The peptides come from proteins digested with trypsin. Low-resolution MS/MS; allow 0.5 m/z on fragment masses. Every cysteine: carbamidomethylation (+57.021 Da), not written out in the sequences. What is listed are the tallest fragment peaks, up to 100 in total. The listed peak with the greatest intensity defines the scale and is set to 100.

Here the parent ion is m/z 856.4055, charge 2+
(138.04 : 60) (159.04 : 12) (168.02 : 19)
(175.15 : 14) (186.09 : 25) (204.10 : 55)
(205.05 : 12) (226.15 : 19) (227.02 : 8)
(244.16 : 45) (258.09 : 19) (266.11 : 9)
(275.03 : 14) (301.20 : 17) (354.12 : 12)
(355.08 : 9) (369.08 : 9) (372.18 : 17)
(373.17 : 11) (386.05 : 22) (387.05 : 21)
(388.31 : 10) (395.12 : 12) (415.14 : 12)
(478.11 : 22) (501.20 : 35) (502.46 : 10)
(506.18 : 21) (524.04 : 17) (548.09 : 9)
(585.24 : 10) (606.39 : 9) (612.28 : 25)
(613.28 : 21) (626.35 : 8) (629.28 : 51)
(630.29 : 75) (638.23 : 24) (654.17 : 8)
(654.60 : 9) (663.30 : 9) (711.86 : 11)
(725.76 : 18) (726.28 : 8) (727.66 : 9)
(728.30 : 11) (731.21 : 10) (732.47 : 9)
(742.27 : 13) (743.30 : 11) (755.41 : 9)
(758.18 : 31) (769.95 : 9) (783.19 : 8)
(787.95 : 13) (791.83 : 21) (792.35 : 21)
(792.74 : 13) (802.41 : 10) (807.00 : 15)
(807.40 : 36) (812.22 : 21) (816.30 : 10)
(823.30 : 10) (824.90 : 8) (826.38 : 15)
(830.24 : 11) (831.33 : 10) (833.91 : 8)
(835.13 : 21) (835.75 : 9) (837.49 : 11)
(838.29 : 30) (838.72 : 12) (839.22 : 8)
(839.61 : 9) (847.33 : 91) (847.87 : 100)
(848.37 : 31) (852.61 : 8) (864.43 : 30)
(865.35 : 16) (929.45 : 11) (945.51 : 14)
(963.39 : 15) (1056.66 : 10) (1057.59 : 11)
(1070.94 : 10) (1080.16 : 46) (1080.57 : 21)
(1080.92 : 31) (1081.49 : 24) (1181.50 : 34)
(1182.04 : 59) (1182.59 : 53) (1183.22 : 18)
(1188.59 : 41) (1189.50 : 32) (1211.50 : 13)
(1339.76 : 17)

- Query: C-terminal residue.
  That is lysine (K).

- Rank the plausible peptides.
  EPCHPKVPEPCHPK
Certainty: almost certain

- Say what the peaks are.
  y2-H2O+ (226.15) | y2+ (244.16) | b3-H2O+ (369.08) | b4-H2O+ (506.18) | b4+ (524.04) | y5+ (638.23) | y11++ (663.30) | y13++ (791.83) | precursor-H2O++ (847.87) | y7+ (864.43) | y7+ M+1 (865.35) | b8+ (945.51) | y8+ (963.39) | y10+ (1188.59) | y10+ M+1 (1189.50)

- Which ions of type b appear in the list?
  b4 and b8.

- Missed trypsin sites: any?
  The missed-cleavage count is 1, with no cut after K6.

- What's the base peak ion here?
  For m/z 847.87, the assignment is precursor-H2O++: the whole peptide after loss of water.